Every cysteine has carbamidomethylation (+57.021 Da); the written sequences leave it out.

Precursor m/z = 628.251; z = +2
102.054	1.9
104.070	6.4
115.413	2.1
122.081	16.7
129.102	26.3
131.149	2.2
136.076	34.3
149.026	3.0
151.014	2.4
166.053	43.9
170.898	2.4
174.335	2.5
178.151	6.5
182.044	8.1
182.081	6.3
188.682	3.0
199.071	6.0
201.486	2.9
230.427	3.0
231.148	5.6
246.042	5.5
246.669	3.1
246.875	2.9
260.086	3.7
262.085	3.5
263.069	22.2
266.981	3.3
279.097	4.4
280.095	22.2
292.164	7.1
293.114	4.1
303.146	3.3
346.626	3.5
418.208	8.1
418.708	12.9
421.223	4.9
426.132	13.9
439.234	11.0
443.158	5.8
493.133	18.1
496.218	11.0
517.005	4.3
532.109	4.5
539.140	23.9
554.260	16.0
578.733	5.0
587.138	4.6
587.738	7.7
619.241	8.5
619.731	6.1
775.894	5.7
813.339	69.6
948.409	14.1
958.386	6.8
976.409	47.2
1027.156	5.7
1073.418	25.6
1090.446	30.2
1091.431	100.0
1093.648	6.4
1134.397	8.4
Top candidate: KYFDSGDYNM[Oxidation] 0.99
Molecular formula: C55H74N12O20S
Theoretical neutral mass: 1254.4863 Da
Share of listed intensity explained: 53%
Bonds covered: 6 of 9
Measured neutral mass: 1254.487 Da
Peak identities: 102.05 = y(1)-CH4SO | 136.08 = imm. Y | 166.05 = y(1) | 260.09 = int. DSG | 262.09 = y(2)-H2O | 263.07 = y(2)-NH3 | 279.10 = int. DY | 280.10 = y(2) | 292.16 = b(2) | 421.22 = b(3)-H2O | 426.13 = y(3)-NH3 | 439.23 = b(3) | 443.16 = y(3) | 554.26 = b(4) | 619.24 = p-H2O²⁺ | 619.73 = p-NH3²⁺ | 813.34 = b(7) | 948.41 = a(8) | 958.39 = b(8)-H2O | 976.41 = b(8) | 1073.42 = b(9)-NH3 | 1090.45 = b(9)

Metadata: The sample originates from Homo sapiens. These are peptides measured without any protease digest. Mass spectrometer used: Orbitrap Fusion Lumos.